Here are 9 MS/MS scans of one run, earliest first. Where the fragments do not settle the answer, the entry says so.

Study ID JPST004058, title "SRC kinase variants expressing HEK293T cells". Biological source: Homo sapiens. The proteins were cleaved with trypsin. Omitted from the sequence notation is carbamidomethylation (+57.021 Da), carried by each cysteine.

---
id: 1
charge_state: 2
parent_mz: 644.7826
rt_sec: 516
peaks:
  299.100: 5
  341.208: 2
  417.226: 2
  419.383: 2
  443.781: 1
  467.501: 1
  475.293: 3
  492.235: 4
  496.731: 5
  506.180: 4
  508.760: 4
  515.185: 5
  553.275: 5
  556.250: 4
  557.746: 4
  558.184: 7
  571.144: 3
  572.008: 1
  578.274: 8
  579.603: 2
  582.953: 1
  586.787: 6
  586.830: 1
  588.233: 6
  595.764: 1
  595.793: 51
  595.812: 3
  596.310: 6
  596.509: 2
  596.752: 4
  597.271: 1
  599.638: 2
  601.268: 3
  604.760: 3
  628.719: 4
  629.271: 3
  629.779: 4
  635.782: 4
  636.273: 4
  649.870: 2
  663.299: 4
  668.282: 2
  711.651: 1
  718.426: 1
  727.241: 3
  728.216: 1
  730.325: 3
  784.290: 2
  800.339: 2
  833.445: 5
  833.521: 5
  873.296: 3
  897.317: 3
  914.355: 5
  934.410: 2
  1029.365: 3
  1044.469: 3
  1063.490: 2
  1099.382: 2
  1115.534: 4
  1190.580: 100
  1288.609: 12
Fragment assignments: 475.293: y4, 718.426: y6 +RS, 833.445: y7 +D, 417.226: y7++, 557.746: y9++ +NS(+79.97), 601.268: y10++ +S, 571.144: b5, 727.241: b6 +R, 1029.365: b9 +STN, 515.185: b9++, 508.760: y9-H3PO4++, 629.271: b6-H3PO4, 897.317: b8-H2O, 506.180: b9-H2O++, 1044.469: b10-H3PO4, 595.793: precursor-H3PO4++, 635.782: precursor-H2O++, 636.273: precursor-NH3++
Best match: SSNS(+79.97)DRSTNLK
Est. probability: 98%
Precursor neutral mass: 1287.551 Da

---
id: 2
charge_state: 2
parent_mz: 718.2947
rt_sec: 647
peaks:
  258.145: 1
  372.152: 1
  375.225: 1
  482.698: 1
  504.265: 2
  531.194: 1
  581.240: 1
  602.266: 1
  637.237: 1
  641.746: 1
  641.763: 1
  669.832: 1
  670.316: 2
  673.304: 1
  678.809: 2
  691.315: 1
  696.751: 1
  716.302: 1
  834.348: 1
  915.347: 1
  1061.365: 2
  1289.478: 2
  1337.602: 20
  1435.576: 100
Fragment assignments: 375.225: y3 +VEK, 504.265: y4 +E, 1061.365: b8, 1289.478: b10 +VE, 258.145: y2-H2O, 602.266: y5-NH3, 834.348: b7-H3PO4, 1435.576: precursor
Best match: YRSDS(+79.97)QDEVEK
Est. probability: 45%
Other possibilities: YRS(+79.97)DSQDEVEK, probability 40%
Precursor neutral mass: 1434.575 Da

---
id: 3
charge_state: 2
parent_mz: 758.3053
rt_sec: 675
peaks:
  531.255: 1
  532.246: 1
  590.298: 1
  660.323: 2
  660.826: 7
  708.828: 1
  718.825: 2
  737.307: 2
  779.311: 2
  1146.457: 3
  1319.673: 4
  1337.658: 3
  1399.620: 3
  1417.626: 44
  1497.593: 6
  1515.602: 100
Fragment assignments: 737.307: y7, 531.255: y10++ +PAR, 779.311: b7, 590.298: y12-H3PO4++, 1146.457: b12-H3PO4, 1515.602: precursor
Best match: AS(+79.97)ESPARGPSGS(+79.97)PR
Est. probability: 60%
Other possibilities: ASES(+79.97)PARGPSGS(+79.97)PR, probability 15%; AS(+79.97)ESPARGPS(+79.97)GSPR, probability 10%
Precursor neutral mass: 1514.596 Da

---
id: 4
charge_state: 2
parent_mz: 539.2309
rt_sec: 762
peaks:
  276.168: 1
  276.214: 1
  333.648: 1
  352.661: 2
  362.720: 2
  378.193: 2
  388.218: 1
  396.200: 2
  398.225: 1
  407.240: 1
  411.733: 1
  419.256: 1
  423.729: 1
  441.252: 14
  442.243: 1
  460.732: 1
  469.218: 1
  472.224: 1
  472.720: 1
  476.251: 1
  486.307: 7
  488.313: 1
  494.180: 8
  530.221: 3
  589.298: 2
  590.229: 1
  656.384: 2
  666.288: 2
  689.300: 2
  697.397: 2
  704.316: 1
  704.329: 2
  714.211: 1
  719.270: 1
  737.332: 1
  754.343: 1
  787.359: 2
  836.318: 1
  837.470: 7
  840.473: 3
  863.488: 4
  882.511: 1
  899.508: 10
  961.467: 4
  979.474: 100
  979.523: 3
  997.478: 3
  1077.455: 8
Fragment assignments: 276.168: y2 +TR, 486.307: y4 +PI, 754.343: y6 +TS(+79.97), 656.384: y6-H3PO4, 737.332: y6-NH3, 494.180: b4-H3PO4, 704.316: b6-H3PO4, 352.661: b6-H3PO4++, 530.221: precursor-H2O++, 1077.455: precursor
Best match: S(+79.97)RTS(+79.97)PITR
Est. probability: 85%
Other possibilities: S(+79.97)RT(+79.97)SPITR, probability 5%
Precursor neutral mass: 1076.447 Da

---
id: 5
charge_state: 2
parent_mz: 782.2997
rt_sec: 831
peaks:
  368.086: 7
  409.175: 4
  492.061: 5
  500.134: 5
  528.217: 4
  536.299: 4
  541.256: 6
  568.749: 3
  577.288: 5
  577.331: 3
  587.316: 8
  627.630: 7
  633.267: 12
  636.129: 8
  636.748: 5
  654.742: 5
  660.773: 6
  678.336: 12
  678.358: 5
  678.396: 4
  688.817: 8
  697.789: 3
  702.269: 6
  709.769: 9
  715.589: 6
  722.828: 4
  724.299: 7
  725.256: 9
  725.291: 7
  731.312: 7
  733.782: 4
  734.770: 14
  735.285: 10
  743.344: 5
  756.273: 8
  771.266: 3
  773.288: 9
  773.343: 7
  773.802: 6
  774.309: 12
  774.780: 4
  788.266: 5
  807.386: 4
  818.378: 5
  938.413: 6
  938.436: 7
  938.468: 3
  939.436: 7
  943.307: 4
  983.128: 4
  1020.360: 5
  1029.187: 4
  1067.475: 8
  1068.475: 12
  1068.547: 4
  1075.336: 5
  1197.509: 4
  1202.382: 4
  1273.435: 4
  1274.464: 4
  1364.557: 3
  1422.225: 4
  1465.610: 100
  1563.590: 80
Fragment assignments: 577.288: y6, 678.336: y7 +T, 807.386: y8 +E, 938.436: y9 +M, 1067.475: y10 +E, 368.086: b3 +AES(+79.97), 1202.382: b10, 1273.435: b11 +A, 633.267: y12-H3PO4++, 697.789: y13-H3PO4++, 788.266: b7-H3PO4, 773.288: precursor-H2O++, 1563.590: precursor, 939.436: y9 iso1
Best match: AES(+79.97)EEMETSQAGSK
Est. probability: 90%
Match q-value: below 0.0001
Precursor neutral mass: 1562.585 Da

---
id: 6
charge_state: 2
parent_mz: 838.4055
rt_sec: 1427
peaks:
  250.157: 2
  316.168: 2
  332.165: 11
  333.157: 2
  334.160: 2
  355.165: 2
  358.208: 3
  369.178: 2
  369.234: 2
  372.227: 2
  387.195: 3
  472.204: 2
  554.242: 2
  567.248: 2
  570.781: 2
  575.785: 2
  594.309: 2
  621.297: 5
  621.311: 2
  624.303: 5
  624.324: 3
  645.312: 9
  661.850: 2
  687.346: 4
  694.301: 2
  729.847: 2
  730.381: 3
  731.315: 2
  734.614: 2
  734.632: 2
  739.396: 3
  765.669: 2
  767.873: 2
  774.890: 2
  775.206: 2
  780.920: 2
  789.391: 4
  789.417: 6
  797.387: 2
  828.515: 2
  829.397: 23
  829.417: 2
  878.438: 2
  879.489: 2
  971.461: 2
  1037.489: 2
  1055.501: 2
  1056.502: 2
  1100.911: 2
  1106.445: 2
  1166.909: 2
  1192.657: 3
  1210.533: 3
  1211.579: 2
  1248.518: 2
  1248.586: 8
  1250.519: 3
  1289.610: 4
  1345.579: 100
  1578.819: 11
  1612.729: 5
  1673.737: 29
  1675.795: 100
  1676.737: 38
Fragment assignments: 621.297: y5, 878.438: y8 +ASV, 1289.610: y12, 645.312: y12++, 387.195: b3 +EKE, 1055.501: b10, 789.391: y7-H2O, 369.178: b3-H2O, 1037.489: b10-H2O, 624.324: b12-H2O++, 789.417: precursor-H3PO4++, 829.397: precursor-H2O++, 1675.795: precursor, 1056.502: b10 iso1
Best match: EKEPGEQASVPLS(+79.97)PK
Est. probability: 60%
Precursor neutral mass: 1674.796 Da

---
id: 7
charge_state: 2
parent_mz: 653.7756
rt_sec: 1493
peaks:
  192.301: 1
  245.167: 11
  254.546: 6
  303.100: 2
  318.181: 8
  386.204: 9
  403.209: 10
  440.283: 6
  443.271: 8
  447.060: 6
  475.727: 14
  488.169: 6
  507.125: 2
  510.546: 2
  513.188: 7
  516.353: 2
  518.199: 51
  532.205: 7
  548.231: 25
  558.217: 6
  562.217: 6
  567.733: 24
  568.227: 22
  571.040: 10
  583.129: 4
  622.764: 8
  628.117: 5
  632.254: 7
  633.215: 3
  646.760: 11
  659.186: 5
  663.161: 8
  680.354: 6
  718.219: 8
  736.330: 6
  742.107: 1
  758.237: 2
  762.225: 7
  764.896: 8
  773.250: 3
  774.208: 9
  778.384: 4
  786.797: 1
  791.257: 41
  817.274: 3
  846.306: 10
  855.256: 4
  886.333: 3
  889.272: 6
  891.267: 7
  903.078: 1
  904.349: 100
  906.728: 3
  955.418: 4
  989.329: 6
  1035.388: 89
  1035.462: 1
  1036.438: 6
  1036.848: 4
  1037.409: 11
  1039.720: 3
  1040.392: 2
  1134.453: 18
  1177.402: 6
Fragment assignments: 318.181: y3 +GNK, 548.231: y5 +DD, 791.257: y6 +Y(+79.97), 904.349: y7 +L, 1035.388: y8 +M, 518.199: y8++, 1134.453: y9 +V, 567.733: y9++, 403.209: b4, 773.250: y6-H2O, 886.333: y7-H2O
Best match: ATVMLY(+79.97)DDGNK
Est. probability: 99%
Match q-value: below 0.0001
Precursor neutral mass: 1305.537 Da

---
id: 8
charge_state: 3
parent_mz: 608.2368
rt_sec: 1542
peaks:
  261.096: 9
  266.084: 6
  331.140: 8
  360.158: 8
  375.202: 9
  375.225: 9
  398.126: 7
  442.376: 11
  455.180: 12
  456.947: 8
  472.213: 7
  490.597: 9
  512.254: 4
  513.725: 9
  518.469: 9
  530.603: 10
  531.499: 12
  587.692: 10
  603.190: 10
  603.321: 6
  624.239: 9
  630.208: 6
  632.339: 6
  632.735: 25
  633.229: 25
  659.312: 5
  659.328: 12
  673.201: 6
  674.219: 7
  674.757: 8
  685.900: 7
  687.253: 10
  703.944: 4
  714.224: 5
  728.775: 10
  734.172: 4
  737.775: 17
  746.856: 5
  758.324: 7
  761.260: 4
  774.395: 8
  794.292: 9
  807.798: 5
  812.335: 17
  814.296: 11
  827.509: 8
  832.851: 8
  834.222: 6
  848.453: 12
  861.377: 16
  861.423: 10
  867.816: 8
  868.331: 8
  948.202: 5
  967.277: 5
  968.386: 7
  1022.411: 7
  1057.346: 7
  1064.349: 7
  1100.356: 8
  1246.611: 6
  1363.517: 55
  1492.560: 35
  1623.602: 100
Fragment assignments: 375.202: y3 +AER, 512.254: y4 +H, 659.328: y5 +F, 861.377: y7 +SD, 632.735: y9++ +Y(+79.97)C, 1363.517: y10 +V, 1492.560: y11 +E, 1623.602: y12 +M, 331.140: b3 +AQM, 737.775: y11-H2O++, 867.816: y13-NH3++, 360.158: internal MEV, 603.190: internal MEVY(+79.97)
Best match: AQMEVY(+79.97)CSDFHAER
Est. probability: 98%
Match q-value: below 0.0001
Precursor neutral mass: 1821.689 Da

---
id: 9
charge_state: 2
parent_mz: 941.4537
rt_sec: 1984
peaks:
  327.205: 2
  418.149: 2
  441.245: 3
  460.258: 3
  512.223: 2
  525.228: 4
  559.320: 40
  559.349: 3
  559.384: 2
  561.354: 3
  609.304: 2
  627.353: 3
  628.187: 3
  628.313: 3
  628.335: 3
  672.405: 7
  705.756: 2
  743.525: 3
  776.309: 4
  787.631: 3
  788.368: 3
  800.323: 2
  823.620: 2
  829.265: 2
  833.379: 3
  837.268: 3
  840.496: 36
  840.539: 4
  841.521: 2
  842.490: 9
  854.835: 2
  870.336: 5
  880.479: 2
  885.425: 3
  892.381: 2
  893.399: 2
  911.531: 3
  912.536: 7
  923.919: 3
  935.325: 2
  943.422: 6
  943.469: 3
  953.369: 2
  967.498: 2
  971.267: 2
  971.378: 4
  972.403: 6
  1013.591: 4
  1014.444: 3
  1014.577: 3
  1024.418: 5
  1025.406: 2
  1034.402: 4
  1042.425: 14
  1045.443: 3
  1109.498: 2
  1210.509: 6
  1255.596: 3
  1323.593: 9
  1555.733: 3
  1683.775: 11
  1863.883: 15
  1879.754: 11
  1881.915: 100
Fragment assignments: 559.320: y5, 672.405: y6 +L, 840.496: y8 +PA, 911.531: y9 +A, 1255.596: y11 +Y(+79.97)T, 628.313: y11++, 1555.733: y14 +NDA, 1683.775: y15 +Q, 327.205: b3 +VVQ, 441.245: b4 +N, 870.336: b7 +DAY(+79.97), 971.378: b8 +T, 1042.425: b9 +A, 1210.509: b11 +PA, 1323.593: b12 +L, 833.379: y15-H2O++, 609.304: b6-H2O, 953.369: b8-H2O, 1024.418: b9-H2O, 1025.406: b9-NH3, 1881.915: precursor
Best match: VVQNDAY(+79.97)TAPALPSSIR
Est. probability: 99%
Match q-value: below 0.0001
Precursor neutral mass: 1880.893 Da